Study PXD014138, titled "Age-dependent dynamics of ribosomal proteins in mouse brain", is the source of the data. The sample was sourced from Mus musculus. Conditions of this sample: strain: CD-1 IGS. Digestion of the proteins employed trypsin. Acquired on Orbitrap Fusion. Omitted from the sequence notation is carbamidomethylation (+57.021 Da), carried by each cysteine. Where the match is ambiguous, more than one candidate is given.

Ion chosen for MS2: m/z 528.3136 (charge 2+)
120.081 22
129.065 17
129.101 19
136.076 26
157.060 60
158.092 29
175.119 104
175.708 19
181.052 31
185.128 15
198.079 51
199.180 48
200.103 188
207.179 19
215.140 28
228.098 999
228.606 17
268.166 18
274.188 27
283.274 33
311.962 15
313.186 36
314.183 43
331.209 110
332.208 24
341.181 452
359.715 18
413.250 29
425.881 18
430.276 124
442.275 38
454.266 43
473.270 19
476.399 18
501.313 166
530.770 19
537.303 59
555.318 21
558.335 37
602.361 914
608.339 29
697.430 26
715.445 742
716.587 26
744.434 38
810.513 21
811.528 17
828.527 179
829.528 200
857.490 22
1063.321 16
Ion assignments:
175.12	y(1)+
274.19	y(2)+
331.21	y(3)+
430.28	y(4)+
501.31	y(5)+
602.36	y(6)+
715.45	y(7)+
828.53	y(8)+
157.06	b(2)+
228.10	b(3)+
341.18	b(4)+
454.27	b(5)+
555.32	b(6)+
158.09	y(1)-NH3+
314.18	y(3)-NH3+
413.25	y(4)-NH3+
697.43	y(7)-H2O+
810.51	y(8)-H2O+
537.30	b(6)-H2O+
608.34	b(7)-H2O+
129.07	a(2)+
200.10	a(3)+
313.19	a(4)+
185.13	AL internal
215.14	IT internal
Best hit: [+27.9949]-GAALITAVGVR, probability 90%
Calculated monoisotopic mass: 1054.6135 Da
Cleavages seen: 9 of 10
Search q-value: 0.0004
Protein: Hexokinase-1 (Hk1, P17710)
Measured neutral mass: 1054.613 Da